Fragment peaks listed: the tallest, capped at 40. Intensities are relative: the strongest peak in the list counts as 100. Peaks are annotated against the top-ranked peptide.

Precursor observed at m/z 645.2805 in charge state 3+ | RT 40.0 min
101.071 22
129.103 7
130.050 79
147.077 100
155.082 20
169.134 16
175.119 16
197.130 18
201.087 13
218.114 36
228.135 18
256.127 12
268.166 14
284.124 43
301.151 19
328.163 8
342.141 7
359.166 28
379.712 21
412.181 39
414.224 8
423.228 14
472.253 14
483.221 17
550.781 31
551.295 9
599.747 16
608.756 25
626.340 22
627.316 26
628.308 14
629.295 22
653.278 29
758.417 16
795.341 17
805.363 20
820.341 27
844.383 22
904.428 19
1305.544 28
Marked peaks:
* 147.077 = y1 +Q
* 218.114 = y2 +A
* 629.295 = y6
* 820.341 = b7
* 1305.544 = b12
* 653.278 = b12(2+)
* 130.050 = y1-NH3
* 201.087 = y2-NH3
* 328.163 = y3-H2O
* 608.756 = b11-H2O(2+)
* 284.124 = internal PGE
* 412.181 = internal PGEQ
* 483.221 = internal PGEQA
* 101.071 = immonium Q
Leading candidate: EFHHGPDPTDTAPGEQAQ
How sure: tentative
Measured neutral mass: 1932.820 Da

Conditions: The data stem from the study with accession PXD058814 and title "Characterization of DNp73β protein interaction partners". Organism(s): Homo sapiens. The peptides result from digestion with trypsin. The instrument in this experiment was Q Exactive HF; ions were fragmented by HCD.